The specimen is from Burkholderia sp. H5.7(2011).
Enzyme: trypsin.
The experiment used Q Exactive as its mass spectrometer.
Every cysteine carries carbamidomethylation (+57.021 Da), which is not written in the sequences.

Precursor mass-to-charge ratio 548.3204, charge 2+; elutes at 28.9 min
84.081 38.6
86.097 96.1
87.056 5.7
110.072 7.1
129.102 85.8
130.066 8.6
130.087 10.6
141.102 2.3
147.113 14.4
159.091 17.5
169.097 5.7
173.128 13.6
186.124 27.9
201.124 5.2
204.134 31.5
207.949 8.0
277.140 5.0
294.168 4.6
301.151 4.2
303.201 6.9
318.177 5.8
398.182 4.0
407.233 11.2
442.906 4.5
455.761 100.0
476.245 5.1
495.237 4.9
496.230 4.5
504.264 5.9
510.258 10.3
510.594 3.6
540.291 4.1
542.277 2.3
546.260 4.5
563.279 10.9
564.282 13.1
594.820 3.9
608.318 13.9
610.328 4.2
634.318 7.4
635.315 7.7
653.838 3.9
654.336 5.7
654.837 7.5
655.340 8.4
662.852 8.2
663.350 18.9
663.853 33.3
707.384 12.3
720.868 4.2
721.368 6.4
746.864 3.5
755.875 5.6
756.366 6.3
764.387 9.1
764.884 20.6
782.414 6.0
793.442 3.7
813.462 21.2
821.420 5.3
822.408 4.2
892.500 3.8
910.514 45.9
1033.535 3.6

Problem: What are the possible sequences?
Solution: GKPPNWIVGK
Estimated confidence: 99%
Other contenders: none in contention

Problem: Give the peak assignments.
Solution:
- 84.081: imm K-NH3
- 86.097: imm L/I
- 87.056: imm N
- 129.102: y1-H2O
- 130.087: y1-NH3
- 147.113: y1
- 159.091: imm W
- 169.097: b2-NH3
- 186.124: b2
- 204.134: y2
- 303.201: y3
- 398.182: int. PNW
- 407.233: y7++
- 455.761: y8++
- 495.237: int. PPNW
- 608.318: int. PPNWI
- 707.384: int. PPNWIV
- 793.442: b7
- 813.462: y7
- 892.500: b8
- 910.514: y8

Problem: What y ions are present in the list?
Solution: y1, y2, y3, y7 and y8.